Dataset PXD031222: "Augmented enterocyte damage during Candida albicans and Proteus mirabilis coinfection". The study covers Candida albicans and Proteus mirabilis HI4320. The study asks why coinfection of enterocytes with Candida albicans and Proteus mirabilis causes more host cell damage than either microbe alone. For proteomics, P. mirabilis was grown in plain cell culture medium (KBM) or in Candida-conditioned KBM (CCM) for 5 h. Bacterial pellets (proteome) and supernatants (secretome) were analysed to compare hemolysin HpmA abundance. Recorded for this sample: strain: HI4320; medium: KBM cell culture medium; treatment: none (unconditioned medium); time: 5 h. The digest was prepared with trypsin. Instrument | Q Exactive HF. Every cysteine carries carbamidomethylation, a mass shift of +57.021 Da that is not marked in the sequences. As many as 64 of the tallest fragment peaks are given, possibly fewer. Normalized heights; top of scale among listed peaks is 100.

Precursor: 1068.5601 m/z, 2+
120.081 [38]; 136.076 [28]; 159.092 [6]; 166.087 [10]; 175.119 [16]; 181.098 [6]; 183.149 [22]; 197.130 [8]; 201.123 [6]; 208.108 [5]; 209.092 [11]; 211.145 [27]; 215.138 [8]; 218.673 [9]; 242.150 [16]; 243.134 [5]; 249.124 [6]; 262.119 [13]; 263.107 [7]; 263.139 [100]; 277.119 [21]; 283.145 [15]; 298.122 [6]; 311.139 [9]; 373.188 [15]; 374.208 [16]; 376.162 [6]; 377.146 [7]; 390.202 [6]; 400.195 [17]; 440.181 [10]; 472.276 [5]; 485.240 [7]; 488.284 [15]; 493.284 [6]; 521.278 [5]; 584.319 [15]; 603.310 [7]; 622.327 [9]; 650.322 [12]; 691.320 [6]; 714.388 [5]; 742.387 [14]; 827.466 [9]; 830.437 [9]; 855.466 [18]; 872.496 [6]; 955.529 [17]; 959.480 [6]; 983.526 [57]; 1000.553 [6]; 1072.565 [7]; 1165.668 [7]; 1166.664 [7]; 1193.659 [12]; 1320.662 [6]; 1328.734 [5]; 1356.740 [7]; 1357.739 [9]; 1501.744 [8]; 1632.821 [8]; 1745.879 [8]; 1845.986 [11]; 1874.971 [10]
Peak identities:
120.081 → Imm-F
136.076 → Imm-Y
166.087 → y1+
263.139 → y2+
373.188 → y3-H2O+
374.208 → int. PLY
390.202 → int. FEL
400.195 → b3+
440.181 → int. YFE
521.278 → int. PLYF
584.319 → b5+
650.322 → int. PLYFE
714.388 → a7+
742.387 → b7+
855.466 → b8+
955.529 → a9+
983.526 → b9+
1165.668 → a11+
1166.664 → a11+ isotope
1193.659 → b11+
1328.734 → a12+
1356.740 → b12+
1357.739 → b12+ isotope
1632.821 → b14+
Proposed sequence: RQDAISALQPLYFELQPF
Conf.: confident
Mods: none
Monoisotopic mass: 2135.1051 Da
Error: +0.2 ppm
Explained intensity: 54%
Cleavages seen: 10 of 17
From protein: DNA mismatch repair protein MutS (mutS, B4F220)
Location: 325-342
Protein's organism: Proteus mirabilis
Measured neutral mass: 2135.106 Da